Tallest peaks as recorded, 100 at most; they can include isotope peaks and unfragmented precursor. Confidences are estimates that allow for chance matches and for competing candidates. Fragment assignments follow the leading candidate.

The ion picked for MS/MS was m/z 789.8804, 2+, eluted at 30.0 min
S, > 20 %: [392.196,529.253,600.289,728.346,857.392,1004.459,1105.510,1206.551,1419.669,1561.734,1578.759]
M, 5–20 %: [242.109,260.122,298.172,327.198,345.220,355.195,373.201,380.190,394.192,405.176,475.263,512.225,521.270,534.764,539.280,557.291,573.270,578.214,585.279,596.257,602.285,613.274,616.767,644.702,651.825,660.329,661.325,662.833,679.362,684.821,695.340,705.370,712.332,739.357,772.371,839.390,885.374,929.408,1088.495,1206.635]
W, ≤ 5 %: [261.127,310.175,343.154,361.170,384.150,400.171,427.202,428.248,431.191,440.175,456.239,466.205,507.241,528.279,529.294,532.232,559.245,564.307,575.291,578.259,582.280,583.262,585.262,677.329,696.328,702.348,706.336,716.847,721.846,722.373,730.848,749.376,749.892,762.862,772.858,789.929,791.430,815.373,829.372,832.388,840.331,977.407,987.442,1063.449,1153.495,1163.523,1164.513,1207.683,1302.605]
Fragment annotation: b3-H2O at 242.109, b3 at 260.122, b3 iso1 at 261.127, b4-H2O at 355.195, b4 at 373.201, y3 at 392.196, int(FEQ) at 405.176, b5-H2O at 456.239, int(EQAH) at 466.205, y4-NH3 at 512.225, y4 at 529.253, b6-H2O at 557.291, b6 at 575.291, y5-NH3 at 583.262, b11-H2O²⁺ at 585.279, y5 at 600.289, y11²⁺ at 660.329, b7 at 722.373, y6 at 728.346, y13-NH3²⁺ at 730.848, y13²⁺ at 739.357, y7-H2O at 839.390, y7 at 857.392, y8-NH3 at 987.442, y8 at 1004.459, y9-NH3 at 1088.495, y9 at 1105.510, y10 at 1206.551, y11-NH3 at 1302.605, precursor at 1578.759
Top hit: TGTITTFEQAHNMK (confidence 99%)
Modifications: none | Calculated monoisotopic mass: 1577.7508 Da | Cleavages seen: 10 of 13 | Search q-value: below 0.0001 | Precursor neutral mass: 1577.746 Da

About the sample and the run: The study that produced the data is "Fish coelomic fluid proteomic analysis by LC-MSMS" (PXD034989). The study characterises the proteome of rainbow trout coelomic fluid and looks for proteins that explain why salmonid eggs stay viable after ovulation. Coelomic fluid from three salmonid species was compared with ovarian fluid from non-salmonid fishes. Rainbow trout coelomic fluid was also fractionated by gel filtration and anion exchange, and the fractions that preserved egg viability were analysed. Proteolytic enzyme: trypsin. The mass spectrometer was timsTOF Pro.